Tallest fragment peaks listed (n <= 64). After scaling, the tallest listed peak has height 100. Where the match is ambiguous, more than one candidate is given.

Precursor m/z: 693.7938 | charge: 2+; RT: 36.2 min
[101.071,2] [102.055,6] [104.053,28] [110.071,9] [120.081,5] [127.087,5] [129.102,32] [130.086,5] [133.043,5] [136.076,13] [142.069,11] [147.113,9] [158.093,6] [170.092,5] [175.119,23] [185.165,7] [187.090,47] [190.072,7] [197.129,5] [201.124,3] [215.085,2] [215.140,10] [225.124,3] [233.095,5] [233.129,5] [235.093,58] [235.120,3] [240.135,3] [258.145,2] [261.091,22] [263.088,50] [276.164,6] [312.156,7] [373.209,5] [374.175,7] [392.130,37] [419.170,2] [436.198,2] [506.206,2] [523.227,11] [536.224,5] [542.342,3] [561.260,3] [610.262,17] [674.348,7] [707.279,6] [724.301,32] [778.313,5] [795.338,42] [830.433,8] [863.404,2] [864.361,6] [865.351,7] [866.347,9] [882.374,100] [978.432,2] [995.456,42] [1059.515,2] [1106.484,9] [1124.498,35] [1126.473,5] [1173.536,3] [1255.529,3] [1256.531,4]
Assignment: MMELSANSSC(+57.02)TR
How sure: very strong, 99%
Competing matches: none found
Mods: carbamidomethylation on C10
Molecular formula: C52H91N17O21S3
Precursor mass error: -0.5 ppm
Intensity explained: 70%
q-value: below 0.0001
From protein: Innexin (inx, A0A9D4KCZ9)
Protein's organism: Dreissena polymorpha
Measured neutral mass: 1385.573 Da
Labelled peaks:
Imm-E: 102.055
Imm-M: 104.053
Imm-C(cam): 133.043
y1-17: 158.093
y1: 175.119
internal LS: 201.124
internal ME-28: 233.095
a2: 235.093
internal ME: 261.091
b2: 263.088
y2: 276.164
internal MEL: 374.175
b3: 392.130
y3-17: 419.170
y3: 436.198
y4-17: 506.206
y4: 523.227
y5: 610.262
y6-17: 707.279
y6: 724.301
y7-17: 778.313
y7: 795.338
b8: 864.361
y8-17: 865.351
y8: 882.374
y9-17: 978.432
y9: 995.456
y10-18: 1106.484
y10: 1124.498
y11: 1255.529

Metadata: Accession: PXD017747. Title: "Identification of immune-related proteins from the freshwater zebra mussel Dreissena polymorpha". The sample analysed here came from Dreissena polymorpha. The proteins had been digested by trypsin. Tandem mass spectra were obtained on Q Exactive HF.